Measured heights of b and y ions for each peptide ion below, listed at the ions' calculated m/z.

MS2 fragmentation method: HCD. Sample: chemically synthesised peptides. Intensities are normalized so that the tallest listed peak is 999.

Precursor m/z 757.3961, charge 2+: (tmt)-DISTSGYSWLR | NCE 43
175.119 / 709 [y1]
288.203 / 90 [y2]
345.197 / 999 [b1]
458.281 / 200 [b2]
474.282 / 70 [y3]
545.313 / 180 [b3]
561.314 / 40 [y4]
646.361 / 120 [b4]
724.378 / 10 [y5]
733.393 / 110 [b5]
781.399 / 50 [y6]
790.414 / 360 [b6]
868.431 / 60 [y7]
953.478 / 160 [b7]
969.479 / 50 [y8]
1040.510 / 130 [b8]
1056.511 / 90 [y9]
1169.595 / 230 [y10]
1339.673 / 30 [b10]

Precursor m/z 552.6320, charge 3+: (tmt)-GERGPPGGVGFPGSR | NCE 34
175.119 / 447 [y1]
208.616 / 104 [y4²⁺]
262.151 / 30 [y2]
282.150 / 15 [y5²⁺]
286.671 / 373 [b3²⁺]
315.182 / 298 [b4²⁺]
319.172 / 30 [y3]
363.708 / 89 [b5²⁺]
412.235 / 60 [b6²⁺]
416.234 / 388 [b2]
440.746 / 75 [b7²⁺]
465.743 / 60 [y10²⁺]
469.256 / 104 [b8²⁺]
514.270 / 239 [y11²⁺]
518.790 / 104 [b9²⁺]
542.780 / 30 [y12²⁺]
547.301 / 686 [b10²⁺]
563.294 / 60 [y5]
572.335 / 45 [b3]
620.315 / 358 [y6]
620.831 / 999 [y13²⁺]
629.357 / 30 [b4]
669.362 / 30 [b12²⁺]
697.873 / 179 [b13²⁺]
719.383 / 60 [y7]
741.389 / 224 [b14²⁺]
776.405 / 75 [y8]
833.426 / 119 [y9]
930.479 / 209 [y10]
1093.595 / 30 [b10]
1240.664 / 15 [b11]

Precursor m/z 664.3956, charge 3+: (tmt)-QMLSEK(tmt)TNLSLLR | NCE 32
175.119 / 579 [y1]
358.229 / 240 [b1]
488.319 / 50 [y4]
489.269 / 140 [b2]
587.379 / 300 [y8²⁺]
588.347 / 110 [b6²⁺]
601.403 / 60 [y5]
602.353 / 80 [b3]
638.870 / 80 [b7²⁺]
695.417 / 200 [y10²⁺]
695.892 / 360 [b8²⁺]
751.959 / 190 [y11²⁺]
752.434 / 350 [b9²⁺]
795.950 / 709 [b10²⁺]
816.494 / 100 [y7]
817.479 / 519 [y12²⁺]
818.428 / 120 [b5]
852.492 / 869 [b11²⁺]
909.034 / 999 [b12²⁺]

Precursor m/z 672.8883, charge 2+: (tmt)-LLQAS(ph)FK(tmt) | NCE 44
343.254 / 999 [b1]
376.276 / 390 [y1]
456.338 / 500 [b2]
523.344 / 180 [y2]
584.397 / 370 [b3]
655.434 / 110 [b4]

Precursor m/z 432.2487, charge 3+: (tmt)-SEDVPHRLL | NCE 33
269.677 / 70 [y4²⁺]
317.202 / 20 [b1]
318.203 / 270 [y5²⁺]
367.737 / 10 [y6²⁺]
401.287 / 70 [y3]
446.245 / 140 [b2]
538.346 / 260 [y4]
561.272 / 999 [b3]
635.399 / 410 [y5]
660.340 / 100 [b4]

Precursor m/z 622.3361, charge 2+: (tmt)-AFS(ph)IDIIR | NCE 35
175.119 / 719 [y1]
288.203 / 170 [y2]
301.207 / 200 [b1]
401.287 / 999 [y3]
448.276 / 110 [b2]
516.314 / 90 [y4]
629.398 / 240 [y5]
843.385 / 160 [b5]
956.469 / 80 [b6]
1069.553 / 50 [b7]